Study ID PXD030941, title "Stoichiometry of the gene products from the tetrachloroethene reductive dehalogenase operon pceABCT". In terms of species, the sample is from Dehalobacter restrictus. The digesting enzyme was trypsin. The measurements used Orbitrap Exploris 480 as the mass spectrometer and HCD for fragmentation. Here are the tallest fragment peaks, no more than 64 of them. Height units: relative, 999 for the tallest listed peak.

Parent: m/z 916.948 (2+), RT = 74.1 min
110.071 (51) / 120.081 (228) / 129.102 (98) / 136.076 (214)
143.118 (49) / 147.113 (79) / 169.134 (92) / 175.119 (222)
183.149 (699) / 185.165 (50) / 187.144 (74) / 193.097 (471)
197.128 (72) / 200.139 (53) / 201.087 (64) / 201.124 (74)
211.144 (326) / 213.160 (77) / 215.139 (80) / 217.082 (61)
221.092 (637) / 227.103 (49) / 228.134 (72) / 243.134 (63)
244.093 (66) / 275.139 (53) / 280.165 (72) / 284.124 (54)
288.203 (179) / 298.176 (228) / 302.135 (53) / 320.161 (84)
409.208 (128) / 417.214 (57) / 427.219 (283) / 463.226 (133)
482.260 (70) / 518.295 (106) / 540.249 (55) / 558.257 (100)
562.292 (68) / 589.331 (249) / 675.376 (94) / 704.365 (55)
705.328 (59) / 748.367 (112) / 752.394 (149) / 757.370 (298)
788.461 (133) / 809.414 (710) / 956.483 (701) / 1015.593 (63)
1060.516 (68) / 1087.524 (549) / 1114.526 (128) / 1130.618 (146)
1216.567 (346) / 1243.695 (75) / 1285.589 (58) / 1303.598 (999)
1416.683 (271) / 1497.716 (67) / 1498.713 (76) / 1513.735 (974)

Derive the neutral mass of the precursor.
Neutral mass = 2 × (m/z − 1.00728) = 1831.881 Da.

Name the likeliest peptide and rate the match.
GYVPLSEMFGYATELR
Est. probability: 99%

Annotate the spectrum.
[(1303.598, "y11+"), (1513.735, "y13+"), (809.414, "y7+"), (956.483, "y8+"), (183.149, "int(PL-CO)"), (221.092, "b2+"), (1087.524, "y9+"), (193.097, "a2+"), (1216.567, "y10+"), (211.144, "int(PL)"), (757.370, "y13++"), (427.219, "int(PLSE)"), (1416.683, "y12+"), (589.331, "y5+"), (298.176, "int(PLS)"), (120.081, "Imm-F"), (175.119, "y1+"), (136.076, "Imm-Y"), (288.203, "y2+"), (752.394, "y6+"), (748.367, "y13-H2O++"), (518.295, "y4+"), (558.257, "int(PLSEM)"), (169.134, "int(VP-CO)"), (320.161, "b3+"), (215.139, "int(EL-CO)"), (201.124, "int(LS)"), (197.128, "int(VP)"), (280.165, "int(PLS-H2O)"), (243.134, "int(EL)"), (217.082, "int(SE)"), (705.328, "int(PLSEMF)"), (1285.589, "y11-H2O+"), (417.214, "b4+"), (284.124, "int(ATE-H2O)"), (302.135, "int(ATE)")]

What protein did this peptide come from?
Elongation factor G (fusA, A0A857DG05), residues 643 to 658.

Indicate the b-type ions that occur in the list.
b2, b3 and b4.